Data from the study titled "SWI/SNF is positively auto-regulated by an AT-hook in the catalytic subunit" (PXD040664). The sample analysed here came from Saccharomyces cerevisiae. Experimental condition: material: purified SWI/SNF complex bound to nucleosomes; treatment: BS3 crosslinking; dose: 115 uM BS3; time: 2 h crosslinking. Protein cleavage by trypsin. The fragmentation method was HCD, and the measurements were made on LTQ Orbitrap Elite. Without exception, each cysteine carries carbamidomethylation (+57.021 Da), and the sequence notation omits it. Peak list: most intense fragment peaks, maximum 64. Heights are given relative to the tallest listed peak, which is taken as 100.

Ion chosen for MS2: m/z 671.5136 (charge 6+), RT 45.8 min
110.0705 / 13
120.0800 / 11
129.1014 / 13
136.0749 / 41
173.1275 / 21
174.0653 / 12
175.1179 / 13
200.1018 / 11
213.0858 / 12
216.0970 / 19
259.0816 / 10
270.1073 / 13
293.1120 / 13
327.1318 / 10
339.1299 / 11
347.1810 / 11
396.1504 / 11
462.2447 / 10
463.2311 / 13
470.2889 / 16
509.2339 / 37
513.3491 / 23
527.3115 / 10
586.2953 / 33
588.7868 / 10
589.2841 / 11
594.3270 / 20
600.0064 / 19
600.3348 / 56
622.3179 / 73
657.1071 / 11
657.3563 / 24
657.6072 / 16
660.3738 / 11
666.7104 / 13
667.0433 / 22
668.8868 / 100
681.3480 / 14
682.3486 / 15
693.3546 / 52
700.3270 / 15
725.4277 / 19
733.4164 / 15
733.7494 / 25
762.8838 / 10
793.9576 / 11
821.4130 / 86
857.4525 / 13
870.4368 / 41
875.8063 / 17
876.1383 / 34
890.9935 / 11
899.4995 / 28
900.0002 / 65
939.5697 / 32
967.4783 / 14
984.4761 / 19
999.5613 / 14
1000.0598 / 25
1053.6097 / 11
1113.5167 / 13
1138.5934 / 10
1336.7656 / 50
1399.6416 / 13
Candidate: HEELLAQYESQAPDGSASISLPNHIPSVNPSNKPIKR
Reliability: confident, 99%
Modified residues: none
Elemental formula: C175H279N51O58
Calculated mass: 4023.0450 Da
Mass error: -1.8 ppm
Bonds covered: 18 of 36
Measured neutral mass: 4023.038 Da
Labelled peaks:
668.8868  y12^2+
821.4130  b7
622.3179  b5
693.3546  b6
1336.7656  y12
136.0749  imm Y
509.2339  b4
876.1383  y25^3+ isotope
939.5697  y8
899.4995  y16^2+
733.7494  y20^3+ isotope
1000.0598  y18^2+ isotope
513.3491  y4
667.0433  y18^3+ isotope
594.3270  a5
984.4761  b8
600.0064  y16^3+
725.4277  y13^2+
216.0970  internal SQ
875.8063  y25^3+
470.2889  y8^2+
733.4164  y20^3+
700.3270  b12^2+
999.5613  y18^2+
293.1120  internal YE
1113.5167  b9
1399.6416  b12
110.0705  imm H
175.1179  y1
666.7104  y18^3+
270.1073  internal PDG
213.0858  internal PD
200.1018  internal AQ
396.1504  b3
1053.6097  y9
347.1810  b6^2+
660.3738  y12-NH3^2+
793.9576  y14^2+
890.9935  y16-NH3^2+
462.2447  internal LPNH
527.3115  y9^2+